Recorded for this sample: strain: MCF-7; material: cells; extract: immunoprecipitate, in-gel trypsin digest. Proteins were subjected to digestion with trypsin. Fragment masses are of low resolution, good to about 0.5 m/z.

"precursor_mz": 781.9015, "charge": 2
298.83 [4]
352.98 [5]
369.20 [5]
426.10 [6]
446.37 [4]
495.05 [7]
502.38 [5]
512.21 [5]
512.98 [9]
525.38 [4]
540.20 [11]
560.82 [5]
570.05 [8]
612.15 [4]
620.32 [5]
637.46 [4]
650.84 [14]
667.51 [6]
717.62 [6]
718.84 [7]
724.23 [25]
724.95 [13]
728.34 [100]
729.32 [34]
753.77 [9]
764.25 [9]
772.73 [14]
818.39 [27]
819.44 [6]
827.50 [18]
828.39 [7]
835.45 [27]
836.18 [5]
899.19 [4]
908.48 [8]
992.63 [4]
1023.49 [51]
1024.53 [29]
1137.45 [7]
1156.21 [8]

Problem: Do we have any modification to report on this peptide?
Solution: No, none to report.

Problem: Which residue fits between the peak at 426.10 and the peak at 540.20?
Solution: It works out to 114.10, which fits asparagine (N) (residue mass 114.04).

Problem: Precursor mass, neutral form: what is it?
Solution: From (m/z − 1.00728) × 2 we get 1561.788 Da.

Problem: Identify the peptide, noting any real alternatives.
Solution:
* DFYNPVVPEAQKR [firm]

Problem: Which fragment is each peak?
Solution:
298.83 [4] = ?
352.98 [5] = ?
369.20 [5] = ?
426.10 [6] = b3+
446.37 [4] = ?
495.05 [7] = ?
502.38 [5] = y4+
512.21 [5] = ?
512.98 [9] = ?
525.38 [4] = ?
540.20 [11] = b4+
560.82 [5] = ?
570.05 [8] = ?
612.15 [4] = ?
620.32 [5] = b5-NH3+
637.46 [4] = ?
650.84 [14] = y11++
667.51 [6] = ?
717.62 [6] = ?
718.84 [7] = ?
724.23 [25] = y12++
724.95 [13] = ?
728.34 [100] = y6+
729.32 [34] = y6+ isotope
753.77 [9] = ?
764.25 [9] = ?
772.73 [14] = precursor-H2O++
818.39 [27] = b7-NH3+
819.44 [6] = b7-NH3+ isotope
827.50 [18] = y7+
828.39 [7] = y7+ isotope
835.45 [27] = b7+
836.18 [5] = ?
899.19 [4] = ?
908.48 [8] = y8-H2O+
992.63 [4] = ?
1023.49 [51] = y9+
1024.53 [29] = y9+ isotope
1137.45 [7] = y10+
1156.21 [8] = ?

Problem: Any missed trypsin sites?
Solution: It contains 1, located after K12.

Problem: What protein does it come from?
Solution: Claudin-3 (CLDN3, O15551), residues 145 to 157.

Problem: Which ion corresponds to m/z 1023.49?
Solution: What appears at m/z 1023.49 is y9+, namely the last 9 residues (PVVPEAQKR), charge 1+.